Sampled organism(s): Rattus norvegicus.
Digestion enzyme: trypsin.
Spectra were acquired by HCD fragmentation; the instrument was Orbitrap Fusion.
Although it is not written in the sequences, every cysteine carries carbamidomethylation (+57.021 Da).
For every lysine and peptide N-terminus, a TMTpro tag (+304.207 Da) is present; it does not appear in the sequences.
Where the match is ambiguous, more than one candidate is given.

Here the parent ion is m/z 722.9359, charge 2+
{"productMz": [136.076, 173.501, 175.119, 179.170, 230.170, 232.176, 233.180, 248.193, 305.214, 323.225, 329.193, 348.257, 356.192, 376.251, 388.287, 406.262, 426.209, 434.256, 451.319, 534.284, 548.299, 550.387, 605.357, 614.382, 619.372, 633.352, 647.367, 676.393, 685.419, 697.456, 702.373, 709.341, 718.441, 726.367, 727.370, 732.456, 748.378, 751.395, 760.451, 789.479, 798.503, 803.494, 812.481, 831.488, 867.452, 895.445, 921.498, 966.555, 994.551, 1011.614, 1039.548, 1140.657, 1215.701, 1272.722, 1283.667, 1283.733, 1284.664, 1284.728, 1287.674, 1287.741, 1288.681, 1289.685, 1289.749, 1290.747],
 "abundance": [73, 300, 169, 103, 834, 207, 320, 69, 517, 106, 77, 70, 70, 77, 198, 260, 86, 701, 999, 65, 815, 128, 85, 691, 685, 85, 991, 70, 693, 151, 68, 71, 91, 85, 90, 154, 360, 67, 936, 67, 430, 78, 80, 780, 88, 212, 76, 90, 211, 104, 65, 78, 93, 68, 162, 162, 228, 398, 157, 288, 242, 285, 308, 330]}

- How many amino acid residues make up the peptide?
  7 residues long.

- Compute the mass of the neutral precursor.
  Subtract 1.00728 from the m/z and multiply the result by 2: 1443.857 Da.

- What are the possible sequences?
  - ENVLAYK: 0.99

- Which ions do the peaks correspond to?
  451.319: y1
647.367: b3
760.451: b4
548.299: b2
831.488: b5
434.256: b1
685.419: y3
614.382: y2
619.372: a3
305.214: intact tag
798.503: y4
406.262: a1
994.551: b6
732.456: a4
1011.614: y6
966.555: a6
803.494: a5
136.076: Imm-Y

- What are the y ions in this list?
  y1, y2, y3, y4 and y6.

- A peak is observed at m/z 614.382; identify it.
  The identity of the m/z 614.382 peak is y2: the last 2 residues (YK), charge 1+.

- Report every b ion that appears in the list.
  b1, b2, b3, b4, b5 and b6.

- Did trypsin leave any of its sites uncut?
  No site was missed.